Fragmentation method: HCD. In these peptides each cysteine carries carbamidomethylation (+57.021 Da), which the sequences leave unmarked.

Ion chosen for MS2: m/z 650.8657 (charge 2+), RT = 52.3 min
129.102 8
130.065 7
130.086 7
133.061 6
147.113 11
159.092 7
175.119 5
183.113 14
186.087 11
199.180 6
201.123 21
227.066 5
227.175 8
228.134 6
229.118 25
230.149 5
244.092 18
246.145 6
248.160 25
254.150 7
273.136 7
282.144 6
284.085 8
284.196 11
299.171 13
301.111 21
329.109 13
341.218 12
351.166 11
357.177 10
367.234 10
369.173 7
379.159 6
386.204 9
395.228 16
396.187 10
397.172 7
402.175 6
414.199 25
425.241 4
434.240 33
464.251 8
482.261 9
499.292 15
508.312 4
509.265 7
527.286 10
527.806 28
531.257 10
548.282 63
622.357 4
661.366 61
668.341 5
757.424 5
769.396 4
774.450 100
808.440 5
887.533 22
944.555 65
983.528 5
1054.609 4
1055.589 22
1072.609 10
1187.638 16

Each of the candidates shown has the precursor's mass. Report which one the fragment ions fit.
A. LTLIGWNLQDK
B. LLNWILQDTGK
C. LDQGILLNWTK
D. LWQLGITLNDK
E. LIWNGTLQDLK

C (LDQGILLNWTK).

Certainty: confident, 99%
Fragment annotation:
- y1, 147.113
- y2, 248.160
- y3, 434.240
- y4, 548.282
- y5, 661.366
- y6, 774.450
- y7, 887.533
- y8, 944.555
- y9, 1072.609
- y10, 1187.638
- b2, 229.118
- b3, 357.177
- b4, 414.199
- b5, 527.286
- y1-18, 129.102
- y1-17, 130.086
- y2-18, 230.149
- y4-17, 531.257
- y6-17, 757.424
- y9-18, 1054.609
- y9-17, 1055.589
- y9-18(2+), 527.806
- b4-18, 396.187
- b4-17, 397.172
- b6-18, 622.357
- a2, 201.123
- a4, 386.204
- internal QG, 186.087
- internal IL-28, 199.180
- internal IL, 227.175
- internal LN, 228.134
- internal DQ, 244.092
- internal GIL, 284.196
- internal QGI, 299.171
- internal DQG, 301.111
- internal LLN, 341.218
- internal NWT, 402.175
- imm W, 159.092